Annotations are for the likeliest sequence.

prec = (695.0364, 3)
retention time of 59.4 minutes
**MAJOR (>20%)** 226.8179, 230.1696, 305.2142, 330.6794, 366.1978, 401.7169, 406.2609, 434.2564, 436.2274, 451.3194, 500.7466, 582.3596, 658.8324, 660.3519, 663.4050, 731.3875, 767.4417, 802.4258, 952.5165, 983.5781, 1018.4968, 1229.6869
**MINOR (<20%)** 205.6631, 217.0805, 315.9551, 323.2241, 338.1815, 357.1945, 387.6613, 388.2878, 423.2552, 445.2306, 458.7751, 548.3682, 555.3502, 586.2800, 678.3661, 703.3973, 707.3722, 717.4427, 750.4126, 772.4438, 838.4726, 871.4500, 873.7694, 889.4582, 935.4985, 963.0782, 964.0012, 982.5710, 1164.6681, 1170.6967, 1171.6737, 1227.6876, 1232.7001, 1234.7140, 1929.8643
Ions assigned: 451.3194 is y_1 +K(+304.21), 582.3596 is y_2 +M, 767.4417 is y_4 +AN, 838.4726 is y_5 +A, 952.5165 is y_6 +N, 434.2564 is b_1 +(+304.21)-E, 660.3519 is b_3 +PE, 731.3875 is b_4 +A, 802.4258 is b_5 +A, 889.4582 is b_6 +S, 1018.4968 is b_7 +E, 750.4126 is y_4-NH3, 935.4985 is y_6-NH3, 871.4500 is b_6-H2O, 406.2609 is a_1, 703.3973 is a_4, 217.0805 is int. SE, 305.2142 is tag ion
Peptide matches:
#1 (+304.21)-EPEAASELNAANMK(+304.21) - 99%
Precursor mass error: -1.9 ppm
Share of listed intensity explained: 45%
Bonds covered: 11 of 13
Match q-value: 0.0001
Organism: Bdellovibrio bacteriovorus
Measured neutral mass: 2082.087 Da
Stretches of unproven order: P2-E3, A11-N12

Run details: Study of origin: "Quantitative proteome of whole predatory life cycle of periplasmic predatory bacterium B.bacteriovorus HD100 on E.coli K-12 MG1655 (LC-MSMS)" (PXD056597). The analysed material came from Bdellovibrio bacteriovorus HD100. Recorded for this sample: strain: HD100 and K-12 MG1655; material: cell pellet; genotype: wild type; medium: Ca/HEPES buffer. The protein sample was treated with trypsin for digestion. Which instrument? Orbitrap Fusion Lumos.